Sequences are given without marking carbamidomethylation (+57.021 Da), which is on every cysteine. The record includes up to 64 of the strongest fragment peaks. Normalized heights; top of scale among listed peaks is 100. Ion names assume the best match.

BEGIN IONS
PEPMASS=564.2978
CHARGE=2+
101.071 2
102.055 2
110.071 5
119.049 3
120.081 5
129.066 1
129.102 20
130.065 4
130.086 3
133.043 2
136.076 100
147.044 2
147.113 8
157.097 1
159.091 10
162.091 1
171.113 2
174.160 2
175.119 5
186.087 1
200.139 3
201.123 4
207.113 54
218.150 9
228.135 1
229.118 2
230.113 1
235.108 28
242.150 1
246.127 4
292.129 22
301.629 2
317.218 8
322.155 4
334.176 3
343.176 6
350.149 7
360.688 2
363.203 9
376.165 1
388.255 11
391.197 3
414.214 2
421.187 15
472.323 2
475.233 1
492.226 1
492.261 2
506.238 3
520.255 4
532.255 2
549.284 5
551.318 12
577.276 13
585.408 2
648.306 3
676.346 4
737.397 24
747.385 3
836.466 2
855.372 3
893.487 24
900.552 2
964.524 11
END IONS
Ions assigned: y1 +K 147.11, y2 +A 218.15, y3 +V 317.22, y4 +A 388.26, y5 +Y 551.32, y6 +W 737.40, y7 +V 836.47, y8 +G 893.49, y9 +A 964.52, b2 +YA 235.11, b3 +G 292.13, b4 +V 391.20, b5 +W 577.28, y1-H2O 129.10, y1-NH3 130.09, y2-H2O 200.14, y2-NH3 201.12, y6-NH3++ 360.69, a2 207.11, a4 363.20, a5 549.28, internal-AG-CO 101.07, internal-AG 129.07, internal-GV 157.10, internal-AV 171.11, internal-AGV 228.14, internal-AVA 242.15, internal-WY-CO 322.16, internal-YAV 334.18, internal-GVW 343.18, internal-WY 350.15, internal-AGVW 414.21, internal-WYA 421.19, internal-GVWY 506.24, internal-VWYA 520.26, imm Y 136.08, imm W 159.09
Interpretation: YAGVWYAVAK, probability 99%
Formula: C56H78N12O13; Calculated mass: 1126.5811 Da; Error: -0.1 ppm; Backbone bonds with an ion: 9 of 9; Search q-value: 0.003

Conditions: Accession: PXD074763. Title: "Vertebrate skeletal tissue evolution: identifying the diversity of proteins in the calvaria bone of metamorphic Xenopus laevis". The sample comes from Xenopus laevis. The study characterises the protein composition of calvaria (frontoparietal) bone from metamorphic Xenopus laevis tadpoles, to compare variation between sister proteins produced by gene duplication. Bone matrix proteins were extracted sequentially with guanidine (E1) and then EDTA (E2) and analysed by shotgun proteomics. Conditions of this sample: material: calvaria bone (frontoparietal); time: stage NF60 (metamorphic tadpole). Protease used: trypsin. The mass spectrometer used for acquisition was Q Exactive HF-X. Fragment m/z values are singly charged equivalents where a charge could be assigned, and as recorded otherwise.